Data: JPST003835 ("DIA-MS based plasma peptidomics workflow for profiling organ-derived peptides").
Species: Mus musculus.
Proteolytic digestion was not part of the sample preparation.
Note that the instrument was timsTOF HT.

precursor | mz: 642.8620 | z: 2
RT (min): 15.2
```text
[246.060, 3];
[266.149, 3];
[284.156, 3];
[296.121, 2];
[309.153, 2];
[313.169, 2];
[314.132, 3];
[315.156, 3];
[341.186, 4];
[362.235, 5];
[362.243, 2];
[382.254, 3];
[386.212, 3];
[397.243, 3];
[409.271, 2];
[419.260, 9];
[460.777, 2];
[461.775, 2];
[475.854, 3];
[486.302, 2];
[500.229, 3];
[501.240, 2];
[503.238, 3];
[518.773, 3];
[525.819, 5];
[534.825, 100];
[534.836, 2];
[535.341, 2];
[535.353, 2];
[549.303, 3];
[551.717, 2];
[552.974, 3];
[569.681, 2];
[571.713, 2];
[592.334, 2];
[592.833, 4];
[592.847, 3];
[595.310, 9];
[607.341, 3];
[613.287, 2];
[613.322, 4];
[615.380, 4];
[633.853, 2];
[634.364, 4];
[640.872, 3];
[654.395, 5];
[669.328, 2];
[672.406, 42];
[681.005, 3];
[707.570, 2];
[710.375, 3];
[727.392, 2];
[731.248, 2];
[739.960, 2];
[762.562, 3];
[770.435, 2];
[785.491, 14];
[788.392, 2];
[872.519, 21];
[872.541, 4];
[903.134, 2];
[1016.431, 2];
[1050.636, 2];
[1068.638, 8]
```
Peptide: TDPVSIGPVGKSK
Confidence: 0.99
Mods: none; Formula: C56H97N15O19; Precursor error: +0.7 ppm; Intensity explained: 67%; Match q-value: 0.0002; Source protein: Breast carcinoma-amplified sequence 1 homolog (Bcas1, Q80YN3); Taxon: Mus musculus
Fragment annotation:
mz,ion
296.12,b3-H2O
314.13,b3
362.24,y3
397.24,internal PVSI
419.26,y4
486.30,y10++
500.23,b5
525.82,y11-H2O++
534.83,y11++
592.33,y12++
595.31,b6-H2O
613.32,b6
615.38,y6
633.85,precursor-H2O++
654.40,y7-H2O
672.41,y7
785.49,y8
872.52,y9
1050.64,y11-H2O
1068.64,y11